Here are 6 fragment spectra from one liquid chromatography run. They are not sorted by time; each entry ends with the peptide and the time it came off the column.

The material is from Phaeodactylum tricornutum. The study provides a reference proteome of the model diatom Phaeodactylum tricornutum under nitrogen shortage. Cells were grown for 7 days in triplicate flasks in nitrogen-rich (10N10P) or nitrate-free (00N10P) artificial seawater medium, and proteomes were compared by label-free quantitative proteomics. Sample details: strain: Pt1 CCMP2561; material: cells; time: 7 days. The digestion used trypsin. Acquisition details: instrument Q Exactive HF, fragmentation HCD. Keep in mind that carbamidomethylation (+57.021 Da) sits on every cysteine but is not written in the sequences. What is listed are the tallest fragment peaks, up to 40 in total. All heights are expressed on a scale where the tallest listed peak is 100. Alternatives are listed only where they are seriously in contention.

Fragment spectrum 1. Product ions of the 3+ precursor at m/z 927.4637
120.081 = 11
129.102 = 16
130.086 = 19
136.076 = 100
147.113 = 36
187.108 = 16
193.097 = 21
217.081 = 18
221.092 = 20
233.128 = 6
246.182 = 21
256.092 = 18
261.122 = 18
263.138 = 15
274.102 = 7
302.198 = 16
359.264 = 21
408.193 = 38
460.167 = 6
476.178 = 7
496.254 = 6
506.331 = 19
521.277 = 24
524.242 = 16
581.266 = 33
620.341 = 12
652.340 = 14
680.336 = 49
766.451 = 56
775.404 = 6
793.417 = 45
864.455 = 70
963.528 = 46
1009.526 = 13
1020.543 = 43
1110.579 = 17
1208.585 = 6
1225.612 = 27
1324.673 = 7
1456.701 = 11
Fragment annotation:
y1 +K: 147.11
y2 +V: 246.18
y3 +L: 359.26
y4 +F: 506.33
y6 +PY: 766.45
y8 +NE: 1009.53
y9 +T: 1110.58
y10 +D: 1225.61
y11 +V: 1324.67
b5: 524.24
b6 +G: 581.27
b7 +V: 680.34
b8 +L: 793.42
b9 +A: 864.46
b10 +V: 963.53
b11 +G: 1020.54
b15: 1456.70
y1-H2O: 129.10
y1-NH3: 130.09
y10-NH3: 1208.59
b8-H2O: 775.40
a7: 652.34
internal-GY-CO: 193.10
internal-TD: 217.08
internal-GY: 221.09
internal-PY-CO: 233.13
internal-GTD-H2O: 256.09
internal-PY: 261.12
internal-GTD: 274.10
internal-PYF: 408.19
internal-DTNE: 460.17
internal-PYFL: 521.28
internal-PYFLV: 620.34
immonium F: 120.08
immonium Y: 136.08
Top hit: ASIDHGVLAVGYGTDVDTNEPYFLVK - 98%
Retention time: 90.9 min

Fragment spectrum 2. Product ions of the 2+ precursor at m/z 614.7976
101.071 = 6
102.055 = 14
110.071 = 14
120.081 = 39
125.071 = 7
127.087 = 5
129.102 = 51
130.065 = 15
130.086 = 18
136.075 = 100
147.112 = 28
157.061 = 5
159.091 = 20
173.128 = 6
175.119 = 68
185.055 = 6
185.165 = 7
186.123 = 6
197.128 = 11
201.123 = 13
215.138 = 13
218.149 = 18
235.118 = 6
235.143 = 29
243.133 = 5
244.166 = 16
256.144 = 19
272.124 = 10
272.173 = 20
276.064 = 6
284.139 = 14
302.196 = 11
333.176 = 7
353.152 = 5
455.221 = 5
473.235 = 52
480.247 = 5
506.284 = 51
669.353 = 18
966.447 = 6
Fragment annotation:
y1 +K: 147.11
y2 +A: 218.15
y3 +D: 333.18
y4 +F: 480.25
y9: 966.45
y1-H2O: 129.10
y1-NH3: 130.09
y2-NH3: 201.12
a2: 235.14
immonium F: 120.08
immonium Y: 136.08
Top hit: VYDNGSLFDAK - 99%
Retention time: 41.2 min

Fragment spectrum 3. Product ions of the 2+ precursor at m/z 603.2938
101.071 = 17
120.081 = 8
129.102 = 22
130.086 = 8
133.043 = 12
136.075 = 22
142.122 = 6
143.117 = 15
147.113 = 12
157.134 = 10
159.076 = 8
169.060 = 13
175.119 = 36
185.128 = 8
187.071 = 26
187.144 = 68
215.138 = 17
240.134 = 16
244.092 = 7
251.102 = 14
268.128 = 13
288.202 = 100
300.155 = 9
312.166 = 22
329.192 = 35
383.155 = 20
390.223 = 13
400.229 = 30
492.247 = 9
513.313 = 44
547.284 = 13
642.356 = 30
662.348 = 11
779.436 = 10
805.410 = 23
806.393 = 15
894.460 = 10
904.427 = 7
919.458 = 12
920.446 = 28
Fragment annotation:
y1 +R: 175.12
y3 +PG: 329.19
y4 +A: 400.23
y5 +L: 513.31
y6 +E: 642.36
y8 +DY: 920.45
b2 +EG: 187.07
y3-NH3: 312.17
b2-H2O: 169.06
b3-H2O: 268.13
b4-H2O: 383.16
a2: 159.08
internal-LA-CO: 157.13
internal-LA: 185.13
immonium Y: 136.08
Top hit: EGVDYELAPGR - 99%
Retention time: 34.0 min

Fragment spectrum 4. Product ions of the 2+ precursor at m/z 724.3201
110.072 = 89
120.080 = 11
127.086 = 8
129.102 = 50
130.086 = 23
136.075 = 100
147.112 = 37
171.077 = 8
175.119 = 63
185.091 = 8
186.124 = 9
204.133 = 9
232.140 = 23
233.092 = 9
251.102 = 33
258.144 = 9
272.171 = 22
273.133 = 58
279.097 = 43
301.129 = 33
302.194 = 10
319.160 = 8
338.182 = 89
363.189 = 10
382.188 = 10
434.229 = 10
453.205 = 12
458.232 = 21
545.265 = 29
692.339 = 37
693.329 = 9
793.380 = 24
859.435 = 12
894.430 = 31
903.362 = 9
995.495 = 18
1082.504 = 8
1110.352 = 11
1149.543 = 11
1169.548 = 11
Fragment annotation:
y1 +R: 175.12
y2 +G: 232.14
y4 +PE: 458.23
y5 +S: 545.27
y6 +F: 692.34
y7 +T: 793.38
y8 +T: 894.43
y9 +T: 995.50
y10 +S: 1082.50
y11 +S: 1169.55
b2 +YD: 279.10
b8: 903.36
a2: 251.10
internal-SP: 185.09
immonium F: 120.08
immonium Y: 136.08
Top hit: YDSSTTTFSPEGR - 99%
Retention time: 24.5 min

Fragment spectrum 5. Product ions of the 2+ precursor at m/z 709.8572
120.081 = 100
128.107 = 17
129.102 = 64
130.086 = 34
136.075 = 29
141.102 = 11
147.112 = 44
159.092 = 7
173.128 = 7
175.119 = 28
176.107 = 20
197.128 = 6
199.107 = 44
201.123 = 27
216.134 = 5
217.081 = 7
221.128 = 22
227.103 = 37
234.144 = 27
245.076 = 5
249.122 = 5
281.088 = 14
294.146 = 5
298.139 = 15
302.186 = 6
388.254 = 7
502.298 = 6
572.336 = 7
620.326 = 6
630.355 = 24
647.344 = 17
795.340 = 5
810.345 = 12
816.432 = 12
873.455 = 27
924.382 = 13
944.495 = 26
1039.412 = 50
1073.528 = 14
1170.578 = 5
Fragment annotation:
y1 +K: 147.11
y4 +AGL: 388.25
y5 +N: 502.30
y7 +GA: 630.36
y8 +W: 816.43
y9 +G: 873.46
y10 +A: 944.50
y11 +E: 1073.53
y12 +P: 1170.58
b2 +FT: 249.12
y1-H2O: 129.10
y1-NH3: 130.09
a2: 221.13
internal-TP: 199.11
internal-PE: 227.10
internal-PEA: 298.14
immonium F: 120.08
immonium W: 159.09
Top hit: FTPEAGWGANAGLK - 99%
Retention time: 52.4 min

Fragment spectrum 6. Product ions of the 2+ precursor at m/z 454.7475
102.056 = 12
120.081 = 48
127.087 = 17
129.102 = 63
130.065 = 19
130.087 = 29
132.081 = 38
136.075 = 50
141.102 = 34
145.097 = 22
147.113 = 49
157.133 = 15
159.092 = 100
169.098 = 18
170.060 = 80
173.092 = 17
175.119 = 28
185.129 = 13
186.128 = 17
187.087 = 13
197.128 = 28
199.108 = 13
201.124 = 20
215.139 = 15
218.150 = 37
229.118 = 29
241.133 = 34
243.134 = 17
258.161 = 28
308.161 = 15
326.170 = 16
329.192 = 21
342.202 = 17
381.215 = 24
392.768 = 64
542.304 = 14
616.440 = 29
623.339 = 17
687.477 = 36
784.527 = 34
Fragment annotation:
y1 +K: 147.11
y2 +A: 218.15
y3 +Y: 381.22
y5 +EL: 623.34
y1-H2O: 129.10
y1-NH3: 130.09
y2-NH3: 201.12
a2: 258.16
internal-VEL: 342.20
immonium E: 102.06
immonium Y: 136.08
immonium W: 159.09
Top hit: WVELYAK - 98%
Retention time: 45.2 min